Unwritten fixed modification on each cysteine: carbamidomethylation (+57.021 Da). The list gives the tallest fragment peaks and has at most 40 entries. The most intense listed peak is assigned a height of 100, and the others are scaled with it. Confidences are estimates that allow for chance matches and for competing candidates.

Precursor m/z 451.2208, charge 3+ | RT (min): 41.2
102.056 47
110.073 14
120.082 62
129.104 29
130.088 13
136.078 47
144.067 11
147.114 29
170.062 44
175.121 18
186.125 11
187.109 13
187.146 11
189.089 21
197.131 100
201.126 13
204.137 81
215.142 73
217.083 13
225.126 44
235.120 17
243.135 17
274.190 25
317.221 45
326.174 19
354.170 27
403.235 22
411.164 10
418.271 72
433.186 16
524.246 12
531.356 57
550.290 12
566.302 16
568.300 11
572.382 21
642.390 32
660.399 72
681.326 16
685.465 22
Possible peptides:
- DGHTLFDYEVR: secure
Molecular formula: C60H86N16O20
Theoretical neutral mass: 1350.6204 Da
Mass error: +14.9 ppm
Intensity explained: 23%
Bond coverage: 7 of 10
Source protein: E3 ubiquitin-protein ligase UHRF1 (UHRF1, Q96T88)
Protein positions: 54-64
Species: Homo sapiens
Precursor neutral mass: 1350.641 Da
Peptide ends: one end was not made by the enzyme
Residues whose order the peaks leave open: D1-T4
Labelled peaks: imm(E) at 102.06; imm(H) at 110.07; imm(F) at 120.08; imm(Y) at 136.08; y1 at 175.12; y2 at 274.19; y3 at 403.24; b4 at 411.16; b5 at 524.25; y4 at 566.30; y5 at 681.33

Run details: The sample was sourced from Homo sapiens. Conditions of this sample: strain: HK-2; material: cells; treatment: sodium oxalate. The proteins had been digested by trypsin. Fragment spectra were generated by HCD and measured on Q Exactive.